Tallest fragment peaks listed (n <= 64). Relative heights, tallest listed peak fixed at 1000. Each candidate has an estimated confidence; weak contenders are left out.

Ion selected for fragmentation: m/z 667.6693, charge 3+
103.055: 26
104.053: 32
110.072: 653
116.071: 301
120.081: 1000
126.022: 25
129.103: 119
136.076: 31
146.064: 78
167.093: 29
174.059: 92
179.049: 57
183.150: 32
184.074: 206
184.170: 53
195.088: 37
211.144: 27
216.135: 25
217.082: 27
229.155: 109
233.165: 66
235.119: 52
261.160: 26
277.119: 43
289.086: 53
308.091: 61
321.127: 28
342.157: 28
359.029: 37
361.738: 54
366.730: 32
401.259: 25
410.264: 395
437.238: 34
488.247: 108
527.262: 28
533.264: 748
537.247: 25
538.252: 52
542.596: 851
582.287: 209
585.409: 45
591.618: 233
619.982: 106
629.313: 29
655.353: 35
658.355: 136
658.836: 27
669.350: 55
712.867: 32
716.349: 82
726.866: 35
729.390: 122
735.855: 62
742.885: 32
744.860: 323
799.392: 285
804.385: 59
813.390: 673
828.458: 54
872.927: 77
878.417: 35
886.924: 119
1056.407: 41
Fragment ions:
* 104.053 = immonium M
* 110.072 = immonium H
* 116.071 = y1
* 120.081 = immonium F
* 146.064 = a1
* 167.093 = GH-CO internal
* 174.059 = b1
* 195.088 = GH internal
* 211.144 = y2-H2O
* 216.135 = SK internal
* 229.155 = y2
* 233.165 = FI-CO internal
* 261.160 = FI internal
* 289.086 = b2
* 342.157 = GHF internal
* 658.836 = b11(2+)
* 716.349 = b12(2+)
* 735.855 = b13-H2O(2+)
* 744.860 = b13(2+)
* 804.385 = b14-H2O(2+)
* 813.390 = b14(2+)
* 878.417 = b15-NH3(2+)
* 886.924 = b15(2+)
Candidate sequences: {"(+42.01)-MDSKQQTVRLSDGHFIP": "high"}
Mods: acetylation on the N-terminus; Elemental formula: C86H137N25O28S; Mass error: +3.7 ppm; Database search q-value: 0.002; Source protein: Estradiol 17 beta-dehydrogenase 5 (Akr1c6, P70694); Residues: 1-17

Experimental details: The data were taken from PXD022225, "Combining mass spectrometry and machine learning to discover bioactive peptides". Sample: Mus musculus. Peptidome map of seven metabolically active mouse tissues (liver, muscle, ileum, brain, pancreas, epididymal and subcutaneous fat) from four diabetes-research mouse groups: leptin receptor-deficient db/db versus db/+ on C57BL/KS, and C57BL/6J on low-fat versus high-fat diet, with 12 animals per group. The data were used to train a machine learning model that ranks candidate bioactive peptides, some of which were then tested for function. Recorded for this sample: material: liver; strain: C57BL/KS; genotype: Lepr db/+; health: lean control; time: age 15 weeks. The workflow contained no protease digestion step. Dissociation method: HCD.